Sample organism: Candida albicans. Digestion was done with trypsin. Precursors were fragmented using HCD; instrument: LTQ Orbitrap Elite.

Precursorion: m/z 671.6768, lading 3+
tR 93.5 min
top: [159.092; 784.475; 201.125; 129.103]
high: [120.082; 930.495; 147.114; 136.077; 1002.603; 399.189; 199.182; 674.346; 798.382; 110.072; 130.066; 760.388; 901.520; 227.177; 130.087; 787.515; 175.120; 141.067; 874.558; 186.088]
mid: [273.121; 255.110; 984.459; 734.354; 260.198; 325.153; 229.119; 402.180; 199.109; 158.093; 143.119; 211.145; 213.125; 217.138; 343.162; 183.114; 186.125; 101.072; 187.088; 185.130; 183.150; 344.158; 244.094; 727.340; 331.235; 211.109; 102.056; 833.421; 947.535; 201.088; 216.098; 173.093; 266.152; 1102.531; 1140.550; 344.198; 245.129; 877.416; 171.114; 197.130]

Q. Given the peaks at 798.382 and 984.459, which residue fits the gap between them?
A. Spacing 186.077 -> tryptophan (W), residue mass 186.079.

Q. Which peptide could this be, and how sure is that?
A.
1. YTHPEVAWVGLNEEQLK (99%)

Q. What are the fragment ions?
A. 159.092 -> immonium W | 129.103 -> y1-H2O | 930.495 -> y8 | 147.114 -> y1 | 136.077 -> immonium Y | 798.382 -> b7 | 110.072 -> immonium H | 760.388 -> y6 | 130.087 -> y1-NH3 | 984.459 -> b8 | 260.198 -> y2 | 402.180 -> b3 | 101.072 -> immonium Q | 727.340 -> b6 | 102.056 -> immonium E | 1140.550 -> b10 | 877.416 -> b15²⁺

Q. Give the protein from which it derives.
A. Dihydrolipoyl dehydrogenase (LPD1, Q59RQ6), residues 377 to 393.

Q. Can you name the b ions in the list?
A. b3, b6, b7, b8, b10 and b15.

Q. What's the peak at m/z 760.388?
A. m/z 760.388: y6, the last 6 residues (NEEQLK), charge 1+.